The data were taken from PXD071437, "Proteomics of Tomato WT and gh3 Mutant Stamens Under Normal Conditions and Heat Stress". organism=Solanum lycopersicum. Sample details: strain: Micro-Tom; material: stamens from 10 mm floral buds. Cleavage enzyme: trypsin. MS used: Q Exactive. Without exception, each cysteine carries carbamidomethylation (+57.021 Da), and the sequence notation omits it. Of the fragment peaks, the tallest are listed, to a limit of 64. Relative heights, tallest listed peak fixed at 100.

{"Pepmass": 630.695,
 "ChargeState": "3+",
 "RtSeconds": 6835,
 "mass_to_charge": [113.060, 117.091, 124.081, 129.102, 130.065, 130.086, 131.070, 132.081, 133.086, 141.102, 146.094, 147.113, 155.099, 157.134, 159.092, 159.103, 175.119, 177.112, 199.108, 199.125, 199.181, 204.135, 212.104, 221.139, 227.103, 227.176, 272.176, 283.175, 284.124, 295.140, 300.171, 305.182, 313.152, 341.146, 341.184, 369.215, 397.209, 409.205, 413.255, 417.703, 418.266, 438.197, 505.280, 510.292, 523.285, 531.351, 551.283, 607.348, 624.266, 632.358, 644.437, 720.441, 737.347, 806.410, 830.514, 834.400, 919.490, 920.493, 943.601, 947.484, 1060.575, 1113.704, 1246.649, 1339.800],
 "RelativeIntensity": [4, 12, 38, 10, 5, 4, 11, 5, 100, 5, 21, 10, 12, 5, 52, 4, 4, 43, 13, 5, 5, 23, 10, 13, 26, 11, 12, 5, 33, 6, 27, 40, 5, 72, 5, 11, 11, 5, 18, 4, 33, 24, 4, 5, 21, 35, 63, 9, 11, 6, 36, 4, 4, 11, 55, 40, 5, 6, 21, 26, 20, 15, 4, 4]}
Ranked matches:
- PGGEPLPEGLLWLLLTGK | confident
Modifications: none; Matched intensity: 69%; Cleavages seen: 14 of 17; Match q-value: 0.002; Protein's organism: Solanum lycopersicum; Precursor neutral mass: 1889.063 Da; Order taken from the database: P1-G3, P7-E8
Matched peaks:
y1-H2O: 129.10
y1-NH3: 130.09
y1: 147.11
imm W: 159.09
internal-EP-CO: 199.11
internal-LL-CO: 199.18
y2: 204.14
b3: 212.10
internal-EP: 227.10
internal-LL: 227.18
internal-LW-CO: 272.18
internal-GEP: 284.12
internal-LW: 300.17
y3: 305.18
a4: 313.15
b4: 341.15
internal-GEPL: 397.21
internal-LLW: 413.26
y4: 418.27
b5: 438.20
internal-PEGLL: 510.29
a6: 523.29
y5: 531.35
b6: 551.28
internal-PLPEGL: 607.35
y6: 644.44
a9: 806.41
y7: 830.51
b9: 834.40
a10: 919.49
y8: 943.60
b10: 947.48
b11: 1060.58
y10: 1113.70
b12: 1246.65
y12: 1339.80